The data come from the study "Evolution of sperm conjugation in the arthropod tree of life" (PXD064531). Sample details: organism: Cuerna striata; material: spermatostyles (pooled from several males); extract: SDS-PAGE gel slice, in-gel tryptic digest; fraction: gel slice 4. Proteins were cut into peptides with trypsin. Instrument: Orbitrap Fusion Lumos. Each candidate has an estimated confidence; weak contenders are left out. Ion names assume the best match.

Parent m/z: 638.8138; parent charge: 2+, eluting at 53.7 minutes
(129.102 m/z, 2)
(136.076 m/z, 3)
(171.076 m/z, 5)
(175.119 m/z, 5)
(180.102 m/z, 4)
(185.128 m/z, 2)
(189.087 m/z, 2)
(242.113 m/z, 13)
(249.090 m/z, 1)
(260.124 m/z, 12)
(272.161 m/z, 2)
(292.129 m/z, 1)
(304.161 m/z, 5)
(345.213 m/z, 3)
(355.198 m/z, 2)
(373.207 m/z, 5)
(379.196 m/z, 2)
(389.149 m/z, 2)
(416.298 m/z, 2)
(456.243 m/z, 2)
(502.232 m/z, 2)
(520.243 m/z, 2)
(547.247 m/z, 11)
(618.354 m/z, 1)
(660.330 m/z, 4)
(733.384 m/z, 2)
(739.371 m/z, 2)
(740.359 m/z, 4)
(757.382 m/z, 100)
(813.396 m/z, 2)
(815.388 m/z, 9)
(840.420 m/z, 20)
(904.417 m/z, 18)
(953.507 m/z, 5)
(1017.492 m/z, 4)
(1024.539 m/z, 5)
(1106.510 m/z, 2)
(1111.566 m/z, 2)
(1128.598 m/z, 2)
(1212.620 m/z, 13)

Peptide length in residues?
12 amino acid residues.

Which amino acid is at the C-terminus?
Arginine (R)

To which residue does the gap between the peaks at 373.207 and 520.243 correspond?
The spacing of 147.036 matches methionine (M) with oxidation, whose residue mass is 147.035.

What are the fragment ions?
171.076 b2-18 | 175.119 y1 | 185.128 internal AL | 189.087 b2 | 242.113 b3-18 | 260.124 b3 | 272.161 internal SAL | 304.161 y2 | 345.213 a4 | 355.198 b4-18 | 373.207 b4 | 379.196 y7^2 | 456.243 b5-64 | 502.232 b5-18 | 520.243 b5 | 547.247 y5 | 660.330 y6 | 739.371 y7-18 | 740.359 y7-17 | 757.382 y7 | 840.420 y8-64 | 904.417 y8 | 953.507 y9-64 | 1024.539 y10-64 | 1111.566 y11-64

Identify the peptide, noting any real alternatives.
TSALM[Oxidation]PLGGEER (0.99)